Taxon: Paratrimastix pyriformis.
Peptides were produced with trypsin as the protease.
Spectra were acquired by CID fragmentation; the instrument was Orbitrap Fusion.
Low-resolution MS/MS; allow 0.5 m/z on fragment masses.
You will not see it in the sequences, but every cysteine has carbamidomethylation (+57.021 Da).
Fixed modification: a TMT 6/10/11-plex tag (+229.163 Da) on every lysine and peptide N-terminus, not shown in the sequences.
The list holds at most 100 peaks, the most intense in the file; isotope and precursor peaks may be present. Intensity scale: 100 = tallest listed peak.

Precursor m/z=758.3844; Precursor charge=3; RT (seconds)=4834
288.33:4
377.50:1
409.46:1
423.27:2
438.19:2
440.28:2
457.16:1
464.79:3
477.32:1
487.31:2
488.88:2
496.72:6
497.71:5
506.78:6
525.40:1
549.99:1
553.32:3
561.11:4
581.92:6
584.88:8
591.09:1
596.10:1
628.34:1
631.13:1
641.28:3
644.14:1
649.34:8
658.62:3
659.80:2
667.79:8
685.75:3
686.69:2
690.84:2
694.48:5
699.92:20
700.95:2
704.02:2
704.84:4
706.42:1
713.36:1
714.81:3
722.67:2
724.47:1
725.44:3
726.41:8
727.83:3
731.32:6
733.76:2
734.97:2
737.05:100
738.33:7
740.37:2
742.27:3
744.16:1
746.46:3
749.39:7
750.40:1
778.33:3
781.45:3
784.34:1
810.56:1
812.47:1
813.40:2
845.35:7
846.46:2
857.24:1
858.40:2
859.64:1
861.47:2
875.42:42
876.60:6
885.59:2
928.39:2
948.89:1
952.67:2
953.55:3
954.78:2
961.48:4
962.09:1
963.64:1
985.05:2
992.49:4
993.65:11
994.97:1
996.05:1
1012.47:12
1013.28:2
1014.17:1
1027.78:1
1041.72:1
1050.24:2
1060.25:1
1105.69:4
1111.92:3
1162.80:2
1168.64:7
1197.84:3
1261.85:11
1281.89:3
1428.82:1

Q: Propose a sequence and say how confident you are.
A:
1. M(+15.99)SGQPVFIGVHPSNCELR | 0.99

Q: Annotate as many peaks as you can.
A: 875.42 is y7; 699.92 is b11++; 1012.47 is y8; 1261.85 is b10; 993.65 is b16++; 649.34 is b4; 584.88 is y10++; 1168.64 is y10; 845.35 is b6; 506.78 is y8++; 581.92 is b9++; 876.60 is y7 iso1; 992.49 is b7; 288.33 is y2; 1105.69 is b8; 778.33 is y6; 746.46 is b5; 641.28 is y11++; 714.81 is y12++; 1013.28 is y8 iso1; 846.46 is b6 iso1